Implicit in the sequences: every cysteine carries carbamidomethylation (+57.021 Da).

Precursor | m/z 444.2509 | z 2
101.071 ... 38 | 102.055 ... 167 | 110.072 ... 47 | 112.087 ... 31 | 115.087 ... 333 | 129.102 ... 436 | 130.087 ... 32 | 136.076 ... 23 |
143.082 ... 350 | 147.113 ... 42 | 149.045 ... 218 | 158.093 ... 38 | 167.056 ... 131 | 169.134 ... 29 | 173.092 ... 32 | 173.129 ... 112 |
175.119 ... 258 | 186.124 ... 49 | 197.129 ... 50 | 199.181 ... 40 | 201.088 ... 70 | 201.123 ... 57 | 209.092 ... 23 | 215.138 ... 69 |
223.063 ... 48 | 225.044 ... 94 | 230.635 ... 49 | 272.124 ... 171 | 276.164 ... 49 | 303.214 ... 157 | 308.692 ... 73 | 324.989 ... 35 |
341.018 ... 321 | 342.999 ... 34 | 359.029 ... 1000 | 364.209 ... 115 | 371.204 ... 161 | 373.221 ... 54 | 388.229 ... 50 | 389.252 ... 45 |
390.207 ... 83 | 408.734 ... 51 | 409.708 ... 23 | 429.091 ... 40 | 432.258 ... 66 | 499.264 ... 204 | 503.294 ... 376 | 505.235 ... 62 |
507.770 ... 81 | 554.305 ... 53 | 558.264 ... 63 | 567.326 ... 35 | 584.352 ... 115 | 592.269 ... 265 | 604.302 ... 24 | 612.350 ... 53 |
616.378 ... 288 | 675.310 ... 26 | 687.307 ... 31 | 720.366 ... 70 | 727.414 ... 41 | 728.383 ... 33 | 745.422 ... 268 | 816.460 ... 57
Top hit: AAEIAEKR - confident
Modified residues: none
Molecular formula: C37H66N12O13
Matched intensity: 38%
Bonds covered: 7 of 7
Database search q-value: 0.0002
Protein: Mitochondrial aldehyde dehydrogenase (692889, Q2F5Y9)
Residues: 310-317
Precursor neutral mass: 886.487 Da
Order not shown by the fragments: none
Identified fragments:
101.071 ... 38 <?> | 102.055 ... 167 <imm. E> | 110.072 ... 47 <?> | 112.087 ... 31 <imm. R-NH3> | 115.087 ... 333 <a2> | 129.102 ... 436 <?> | 130.087 ... 32 <?> | 136.076 ... 23 <?> |
143.082 ... 350 <b2> | 147.113 ... 42 <?> | 149.045 ... 218 <?> | 158.093 ... 38 <y1-NH3> | 167.056 ... 131 <?> | 169.134 ... 29 <?> | 173.092 ... 32 <?> | 173.129 ... 112 <?> |
175.119 ... 258 <y1> | 186.124 ... 49 <?> | 197.129 ... 50 <?> | 199.181 ... 40 <?> | 201.088 ... 70 <?> | 201.123 ... 57 <?> | 209.092 ... 23 <?> | 215.138 ... 69 <?> |
223.063 ... 48 <?> | 225.044 ... 94 <?> | 230.635 ... 49 <?> | 272.124 ... 171 <b3> | 276.164 ... 49 <?> | 303.214 ... 157 <y2> | 308.692 ... 73 <y5++> | 324.989 ... 35 <?> |
341.018 ... 321 <?> | 342.999 ... 34 <?> | 359.029 ... 1000 <?> | 364.209 ... 115 <y6-H2O++> | 371.204 ... 161 <?> | 373.221 ... 54 <?> | 388.229 ... 50 <?> | 389.252 ... 45 <?> |
390.207 ... 83 <?> | 408.734 ... 51 <y7++> | 409.708 ... 23 <?> | 429.091 ... 40 <?> | 432.258 ... 66 <y3> | 499.264 ... 204 <?> | 503.294 ... 376 <y4> | 505.235 ... 62 <?> |
507.770 ... 81 <?> | 554.305 ... 53 <?> | 558.264 ... 63 <?> | 567.326 ... 35 <?> | 584.352 ... 115 <?> | 592.269 ... 265 <?> | 604.302 ... 24 <?> | 612.350 ... 53 <?> |
616.378 ... 288 <y5> | 675.310 ... 26 <?> | 687.307 ... 31 <?> | 720.366 ... 70 <?> | 727.414 ... 41 <y6-H2O> | 728.383 ... 33 <?> | 745.422 ... 268 <y6> | 816.460 ... 57 <y7>

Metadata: Origin (species): Bombyx mori. Experimental condition: material: whole animal; time: egg, freshly laid (white); stage: egg. The peptides result from digestion with trypsin. Fragmentation by HCD; spectra measured on Orbitrap Exploris 480.